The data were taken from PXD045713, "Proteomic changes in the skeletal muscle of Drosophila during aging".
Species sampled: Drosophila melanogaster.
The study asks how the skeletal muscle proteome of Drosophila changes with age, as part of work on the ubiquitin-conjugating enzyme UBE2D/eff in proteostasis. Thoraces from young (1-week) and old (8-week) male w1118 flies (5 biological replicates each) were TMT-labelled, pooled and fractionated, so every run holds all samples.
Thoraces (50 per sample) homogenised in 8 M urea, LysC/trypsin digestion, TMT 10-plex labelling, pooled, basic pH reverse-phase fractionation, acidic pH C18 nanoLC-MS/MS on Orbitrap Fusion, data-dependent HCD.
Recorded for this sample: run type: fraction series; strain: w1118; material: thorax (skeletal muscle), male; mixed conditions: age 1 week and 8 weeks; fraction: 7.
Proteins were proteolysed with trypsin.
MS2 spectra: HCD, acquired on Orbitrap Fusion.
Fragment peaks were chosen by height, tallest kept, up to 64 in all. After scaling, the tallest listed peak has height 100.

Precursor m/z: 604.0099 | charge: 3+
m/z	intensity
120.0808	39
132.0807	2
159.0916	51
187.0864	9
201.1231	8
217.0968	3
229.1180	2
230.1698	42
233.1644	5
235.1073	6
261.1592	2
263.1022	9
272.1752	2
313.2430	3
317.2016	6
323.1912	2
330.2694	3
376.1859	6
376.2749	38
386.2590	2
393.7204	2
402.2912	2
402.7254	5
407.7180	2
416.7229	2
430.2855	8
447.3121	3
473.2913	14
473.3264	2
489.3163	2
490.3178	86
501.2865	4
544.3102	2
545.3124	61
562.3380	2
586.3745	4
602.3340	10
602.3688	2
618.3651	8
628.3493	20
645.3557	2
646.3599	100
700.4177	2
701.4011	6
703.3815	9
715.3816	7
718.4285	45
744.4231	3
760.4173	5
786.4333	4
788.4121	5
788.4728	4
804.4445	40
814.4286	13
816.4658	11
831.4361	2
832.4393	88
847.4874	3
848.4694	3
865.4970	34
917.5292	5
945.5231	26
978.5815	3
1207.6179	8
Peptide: [+229.1629]-SLDTWLFDLNK[+229.1629]
ID confidence: 0.99
Other contenders: none
PTMs: a TMT 6/10/11-plex tag on the N-terminus and a TMT 6/10/11-plex tag on K11 | Formula: C79[13C]8H134N16[15N]2O23 | Calculated monoisotopic mass: 1809.0078 Da | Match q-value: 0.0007 | Protein match: IP04187p (witty, Q9VLP0) | Protein positions: 54-64 | Order taken from the database: none
Fragment matches:
120.0808  imm. F
159.0916  imm. W
201.1231  int. LD-CO
229.1180  int. LD
230.1698  tag ion
233.1644  int. LF-CO
235.1073  int. FD-CO
261.1592  int. LF
263.1022  int. FD
317.2016  b1
376.1859  int. LFD
376.2749  y1
402.2912  a2
430.2855  b2
473.2913  y2-NH3
490.3178  y2
545.3124  b3
586.3745  y3-NH3
618.3651  a4
628.3493  b4-H2O
646.3599  b4
700.4177  y4-H2O
701.4011  y4-NH3
718.4285  y4
804.4445  a5
814.4286  b5-H2O
832.4393  b5
847.4874  y5-H2O
848.4694  y5-NH3
865.4970  y5
917.5292  a6
945.5231  b6
978.5815  y6
1207.6179  b8